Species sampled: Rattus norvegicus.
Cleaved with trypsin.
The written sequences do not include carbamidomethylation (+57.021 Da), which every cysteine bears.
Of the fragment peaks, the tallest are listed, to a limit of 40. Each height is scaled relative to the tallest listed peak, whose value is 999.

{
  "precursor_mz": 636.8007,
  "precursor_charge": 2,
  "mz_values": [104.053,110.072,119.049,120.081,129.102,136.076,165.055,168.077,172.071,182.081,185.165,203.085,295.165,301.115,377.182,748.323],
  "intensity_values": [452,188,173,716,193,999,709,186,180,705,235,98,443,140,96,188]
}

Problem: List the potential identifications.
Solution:
1. NGETFQAMVLY (confidence 0.99)

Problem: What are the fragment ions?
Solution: 182.081 y1; 295.165 y2; 172.071 b2; 301.115 b3; 748.323 b7; 203.085 internal AM; 377.182 internal TFQ; 104.053 immonium M; 120.081 immonium F; 136.076 immonium Y

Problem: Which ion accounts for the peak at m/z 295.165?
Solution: The signal at m/z 295.165 corresponds to y2, namely the last 2 residues (LY), charge 1+.